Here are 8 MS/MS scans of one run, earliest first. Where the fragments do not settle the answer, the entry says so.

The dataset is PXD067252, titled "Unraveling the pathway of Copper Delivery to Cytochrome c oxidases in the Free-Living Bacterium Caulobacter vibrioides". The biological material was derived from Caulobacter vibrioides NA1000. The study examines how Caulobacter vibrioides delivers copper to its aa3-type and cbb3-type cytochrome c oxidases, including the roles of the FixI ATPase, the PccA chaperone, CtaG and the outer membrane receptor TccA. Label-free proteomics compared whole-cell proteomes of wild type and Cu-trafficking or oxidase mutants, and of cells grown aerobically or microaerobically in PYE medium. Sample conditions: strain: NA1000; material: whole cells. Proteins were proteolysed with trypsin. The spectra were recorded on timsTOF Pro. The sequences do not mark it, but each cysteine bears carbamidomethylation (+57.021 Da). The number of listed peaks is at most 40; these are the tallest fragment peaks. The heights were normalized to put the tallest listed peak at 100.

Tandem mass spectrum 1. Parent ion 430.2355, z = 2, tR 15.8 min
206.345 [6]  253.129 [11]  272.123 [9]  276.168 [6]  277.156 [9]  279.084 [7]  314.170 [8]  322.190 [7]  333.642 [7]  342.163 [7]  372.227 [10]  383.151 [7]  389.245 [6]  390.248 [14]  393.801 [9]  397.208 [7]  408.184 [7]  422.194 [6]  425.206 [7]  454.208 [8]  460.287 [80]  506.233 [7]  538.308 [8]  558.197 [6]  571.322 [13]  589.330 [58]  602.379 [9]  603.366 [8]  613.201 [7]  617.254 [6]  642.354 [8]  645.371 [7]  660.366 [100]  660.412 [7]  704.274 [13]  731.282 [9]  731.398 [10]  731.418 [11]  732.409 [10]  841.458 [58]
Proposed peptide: QAAEALTR (very strong)
Matched intensity: 55%; Bond coverage: 6 of 7; Protein match: DNA-directed DNA polymerase (CCNA_03867, A0A0H3CCP5); Position in protein: 99-106
Interpreted peaks: {"y6": 660.366, "y4": 460.287, "y5": 589.330, "y5-H2O": 571.322, "b3-H2O": 253.129, "y7": 731.398, "y3-NH3": 372.227, "AAE internal": 272.123, "EAL internal": 314.170, "y6-H2O": 642.354, "b4-NH3": 383.151, "y2": 276.168, "y3": 389.245}

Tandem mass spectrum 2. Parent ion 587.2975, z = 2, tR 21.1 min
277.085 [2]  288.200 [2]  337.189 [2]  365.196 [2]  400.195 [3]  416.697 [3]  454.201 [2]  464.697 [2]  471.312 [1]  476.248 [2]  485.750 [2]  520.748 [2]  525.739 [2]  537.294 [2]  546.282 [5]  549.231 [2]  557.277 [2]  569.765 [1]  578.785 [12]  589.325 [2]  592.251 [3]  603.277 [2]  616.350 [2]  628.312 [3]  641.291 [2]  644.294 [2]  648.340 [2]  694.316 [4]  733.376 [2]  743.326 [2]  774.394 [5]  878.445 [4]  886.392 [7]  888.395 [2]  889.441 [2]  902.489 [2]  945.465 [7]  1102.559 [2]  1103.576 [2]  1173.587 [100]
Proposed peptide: RAGDIDEELR (strong)
Matched intensity: 68%; Bond coverage: 4 of 9; Protein match: Phosphoenolpyruvate carboxylase (ppc, Q9A871); Position in protein: 882-891
Interpreted peaks: {"precursor": 1173.587, "precursor-NH3++": 578.785, "b8": 886.392, "y4": 546.282, "y6": 774.394, "b6": 628.312, "b4": 400.195, "y2": 288.200, "y5-NH3": 644.294, "y7": 889.441}

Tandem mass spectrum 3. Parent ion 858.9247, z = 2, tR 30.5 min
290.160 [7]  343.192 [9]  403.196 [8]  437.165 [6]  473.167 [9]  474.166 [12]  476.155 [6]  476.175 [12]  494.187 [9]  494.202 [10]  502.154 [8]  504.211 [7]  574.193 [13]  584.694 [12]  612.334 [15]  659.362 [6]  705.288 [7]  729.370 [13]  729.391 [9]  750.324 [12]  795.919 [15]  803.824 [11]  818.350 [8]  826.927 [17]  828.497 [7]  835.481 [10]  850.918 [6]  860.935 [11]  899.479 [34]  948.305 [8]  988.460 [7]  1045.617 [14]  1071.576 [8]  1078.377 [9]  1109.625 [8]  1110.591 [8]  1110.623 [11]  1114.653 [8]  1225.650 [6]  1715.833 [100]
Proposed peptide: GDSYANPLGLM[Oxidation]QHVAK (strong)
Matched intensity: 32%; Bond coverage: 6 of 15; Protein match: Transcription-repair-coupling factor (mfd, A0A0H3C9F5); Position in protein: 1098-1113
Interpreted peaks: {"y8": 899.479, "precursor-CH4SO++": 826.927, "y11++": 612.334, "y10-CH4SO": 1045.617, "y6": 729.370, "b5-H2O": 476.175, "y8-CH4SO": 835.481, "b5": 494.187, "y13++": 729.391, "y10": 1109.625, "b10": 988.460, "b7": 705.288, "DSYA internal": 437.165}

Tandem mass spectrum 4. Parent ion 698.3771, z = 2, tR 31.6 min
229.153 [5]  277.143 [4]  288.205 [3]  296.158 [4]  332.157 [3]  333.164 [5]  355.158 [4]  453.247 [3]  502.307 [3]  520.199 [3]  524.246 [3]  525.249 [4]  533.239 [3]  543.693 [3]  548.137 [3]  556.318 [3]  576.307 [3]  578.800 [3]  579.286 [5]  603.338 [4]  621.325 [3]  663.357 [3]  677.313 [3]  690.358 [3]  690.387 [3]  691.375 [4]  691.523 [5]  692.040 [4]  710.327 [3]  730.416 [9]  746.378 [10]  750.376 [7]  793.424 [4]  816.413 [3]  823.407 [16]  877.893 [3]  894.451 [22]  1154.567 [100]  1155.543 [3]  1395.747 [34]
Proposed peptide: KIPYAGYWQAAK (strong)
Matched intensity: 58%; Bond coverage: 4 of 11; Protein match: Transcription-repair-coupling factor (mfd, A0A0H3C9F5); Position in protein: 417-428
Interpreted peaks: {"y10": 1154.567, "precursor": 1395.747, "y8": 894.451, "y7": 823.407, "b7": 793.424, "b5-NH3": 556.318, "b4": 502.307}

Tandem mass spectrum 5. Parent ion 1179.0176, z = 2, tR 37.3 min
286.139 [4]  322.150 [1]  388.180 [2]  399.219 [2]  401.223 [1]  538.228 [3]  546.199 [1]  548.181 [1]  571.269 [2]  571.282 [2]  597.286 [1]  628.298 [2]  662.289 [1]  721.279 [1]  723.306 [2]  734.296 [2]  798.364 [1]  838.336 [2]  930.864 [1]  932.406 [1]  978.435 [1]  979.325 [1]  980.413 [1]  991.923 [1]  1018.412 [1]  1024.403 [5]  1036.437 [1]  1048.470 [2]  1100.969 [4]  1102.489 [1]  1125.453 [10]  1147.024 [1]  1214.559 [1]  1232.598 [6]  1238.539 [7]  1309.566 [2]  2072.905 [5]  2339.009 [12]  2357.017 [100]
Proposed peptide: GVEIGDGFDSAALTGEDNADTM[Oxidation]R (very strong)
Matched intensity: 79%; Bond coverage: 13 of 22; Protein match: Chorismate synthase (aroC, B8H3W7); Position in protein: 247-269
Interpreted peaks: {"precursor": 2357.017, "y10": 1125.453, "y11": 1238.539, "b13": 1232.598, "y9": 1024.403, "b3": 286.139, "y21++": 1100.969, "y4": 538.228, "y7": 838.336, "b7": 628.298, "y12": 1309.566, "b4": 399.219, "b6": 571.269, "y6": 723.306, "b11": 1048.470, "y2": 322.150, "y20++": 1036.437, "b13-H2O": 1214.559}

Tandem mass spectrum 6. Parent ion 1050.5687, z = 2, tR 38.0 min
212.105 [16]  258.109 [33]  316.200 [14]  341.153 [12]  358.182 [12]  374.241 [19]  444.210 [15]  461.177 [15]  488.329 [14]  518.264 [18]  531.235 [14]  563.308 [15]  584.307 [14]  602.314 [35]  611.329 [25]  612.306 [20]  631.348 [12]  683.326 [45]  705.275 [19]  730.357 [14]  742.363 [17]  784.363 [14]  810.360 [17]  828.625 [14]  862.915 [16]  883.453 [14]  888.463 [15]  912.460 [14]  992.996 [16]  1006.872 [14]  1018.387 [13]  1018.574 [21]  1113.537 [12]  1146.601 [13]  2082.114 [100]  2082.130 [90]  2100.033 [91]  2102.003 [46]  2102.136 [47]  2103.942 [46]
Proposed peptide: QEVSSVAGPVSVGSSELIINK (weak)
Interpreted peaks: {"b7-H2O": 683.326, "b2": 258.109, "b6-H2O": 612.306, "y3": 374.241, "b4": 444.210, "b5": 531.235}

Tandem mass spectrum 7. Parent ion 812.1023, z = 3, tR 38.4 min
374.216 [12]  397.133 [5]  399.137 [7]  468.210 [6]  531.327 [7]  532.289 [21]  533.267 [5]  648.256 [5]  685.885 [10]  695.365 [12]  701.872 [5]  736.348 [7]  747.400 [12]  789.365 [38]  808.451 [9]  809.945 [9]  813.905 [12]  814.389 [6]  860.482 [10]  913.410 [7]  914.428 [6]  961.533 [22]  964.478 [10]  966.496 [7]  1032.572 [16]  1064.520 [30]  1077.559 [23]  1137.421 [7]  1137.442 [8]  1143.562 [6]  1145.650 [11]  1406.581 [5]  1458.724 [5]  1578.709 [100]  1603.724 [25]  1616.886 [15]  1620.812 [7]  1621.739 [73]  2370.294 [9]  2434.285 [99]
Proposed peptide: RVM[Oxidation]FGEITNPQLATITDLDKR (strong)
Matched intensity: 34%; Bond coverage: 8 of 20; Protein match: NADH-quinone oxidoreductase chain M (nuoM, A0A0H3C7Z6); Position in protein: 437-457
Interpreted peaks: {"precursor": 2434.285, "b9": 1064.520, "y8": 961.533, "y9": 1032.572, "y6": 747.400, "y10": 1145.650, "y12++": 685.885, "y7": 860.482, "b6": 736.348, "y4": 531.327, "b10-H2O": 1143.562, "b12++": 701.872}

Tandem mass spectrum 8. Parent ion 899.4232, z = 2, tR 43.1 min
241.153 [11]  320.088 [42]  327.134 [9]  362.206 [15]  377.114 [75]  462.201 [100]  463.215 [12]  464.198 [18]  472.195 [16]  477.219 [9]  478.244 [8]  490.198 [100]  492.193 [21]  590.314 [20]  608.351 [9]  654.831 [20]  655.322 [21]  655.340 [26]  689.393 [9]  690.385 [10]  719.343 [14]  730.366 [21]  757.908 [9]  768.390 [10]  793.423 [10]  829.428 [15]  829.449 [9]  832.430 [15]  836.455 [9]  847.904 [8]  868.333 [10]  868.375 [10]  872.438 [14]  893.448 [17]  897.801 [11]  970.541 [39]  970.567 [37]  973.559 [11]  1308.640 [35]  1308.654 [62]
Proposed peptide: DM[Oxidation]GGIPDIM[Oxidation]FVIDTNK (very strong)
Matched intensity: 54%; Bond coverage: 8 of 15; Protein match: Small ribosomal subunit protein uS2 (rpsB, B8GWS3); Position in protein: 154-169
Interpreted peaks: {"b5": 490.198, "a5": 462.201, "b4": 377.114, "y11": 1308.654, "b3": 320.088, "y5": 590.314, "y11++": 654.831, "b5-H2O": 472.195, "y3": 362.206, "PDIM[Oxidation]FV internal": 719.343, "y14++": 768.390, "y7": 836.455, "y6": 689.393}